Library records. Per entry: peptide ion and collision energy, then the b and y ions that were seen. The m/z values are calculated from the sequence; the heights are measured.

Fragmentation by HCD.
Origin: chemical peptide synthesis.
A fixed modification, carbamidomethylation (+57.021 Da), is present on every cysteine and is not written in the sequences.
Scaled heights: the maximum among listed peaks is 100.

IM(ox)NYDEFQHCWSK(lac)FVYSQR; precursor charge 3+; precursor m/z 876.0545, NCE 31
1354.519, 10 (b10)
1272.637, 73 (y9)
1118.977, 5 (b16^2)
1086.558, 33 (y8)
1044.965, 6 (y15^2)
999.526, 44 (y7)
987.911, 6 (b14^2)
922.930, 15 (y13^2)
799.410, 74 (y6)
785.367, 14 (y11^2)
652.341, 21 (y5)
553.273, 84 (y4)
538.233, 19 (b4)
500.267, 11 (y7^2)
390.210, 54 (y3)
375.170, 43 (b3)
303.178, 26 (y2)
261.127, 97 (b2)
175.119, 100 (y1)

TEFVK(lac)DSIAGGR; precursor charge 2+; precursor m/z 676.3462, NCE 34
879.409, 9 (b7)
560.315, 22 (y6)
378.166, 7 (b3)
360.199, 40 (y4)
289.162, 36 (y3)
231.098, 7 (b2)
175.119, 100 (y1)

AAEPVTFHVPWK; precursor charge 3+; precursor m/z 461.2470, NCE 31
1110.609, 4 (y9)
1013.557, 6 (y8)
914.488, 34 (y7)
813.441, 14 (y6)
666.372, 20 (y5)
655.848, 2 (y11^2)
620.330, 7 (y10^2)
555.808, 51 (y9^2)
529.313, 19 (y4)
525.274, 1 (b10^2)
507.282, 10 (y8^2)
457.748, 33 (y7^2)
430.245, 70 (y3)
427.214, 5 (b8^2)
407.224, 10 (y6^2)
333.690, 6 (y5^2)
333.192, 22 (y2)
272.124, 13 (b3)
147.113, 61 (y1)
143.081, 100 (b2)

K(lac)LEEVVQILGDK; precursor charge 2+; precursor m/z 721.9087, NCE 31
1296.705, 1 (b11)
1242.694, 28 (y11)
1181.678, 1 (b10)
1129.610, 100 (y10)
1124.656, 2 (b9)
1011.572, 3 (b8)
1000.567, 40 (y9)
898.488, 6 (b7)
871.525, 28 (y8)
772.456, 45 (y7)
770.429, 5 (b6)
673.388, 31 (y6)
671.361, 12 (b5)
572.293, 19 (b4)
565.309, 3 (y10^2)
562.832, 3 (b9^2)
545.329, 29 (y5)
506.290, 1 (b8^2)
449.748, 1 (b7^2)
443.250, 42 (b3)
432.245, 45 (y4)
319.161, 38 (y3)
314.207, 67 (b2)
262.140, 8 (y2)
147.113, 14 (y1)

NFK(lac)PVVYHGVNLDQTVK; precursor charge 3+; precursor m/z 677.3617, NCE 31
1440.763, 1 (b12)
1372.722, 4 (y12)
1273.654, 12 (y11)
1110.590, 25 (y10)
973.531, 37 (y9)
942.486, 4 (b16^2)
920.488, 3 (b7)
916.510, 5 (y8)
884.983, 22 (y15^2)
784.925, 100 (y14^2)
736.399, 11 (y13^2)
686.865, 19 (y12^2)
658.356, 2 (b5)
637.330, 24 (y11^2)
590.314, 15 (y5)
559.287, 1 (b4)
555.799, 16 (y10^2)
529.277, 7 (b8^2)
487.269, 7 (y9^2)
475.287, 15 (y4)
462.235, 63 (b3)
347.229, 19 (y3)
262.119, 22 (b2)
246.181, 16 (y2)
147.113, 54 (y1)

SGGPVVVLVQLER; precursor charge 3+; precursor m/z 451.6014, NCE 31
955.594, 3 (y8)
936.551, 1 (b10)
856.525, 19 (y7)
757.457, 50 (y6)
709.424, 10 (b8)
644.373, 69 (y5)
596.340, 25 (b7)
545.304, 100 (y4)
497.272, 56 (b6)
417.246, 43 (y3)
398.203, 47 (b5)
379.232, 2 (y6^2)
322.690, 11 (y5^2)
304.162, 17 (y2)
299.135, 5 (b4)
273.156, 5 (y4^2)
202.082, 5 (b3)
175.119, 44 (y1)
145.061, 7 (b2)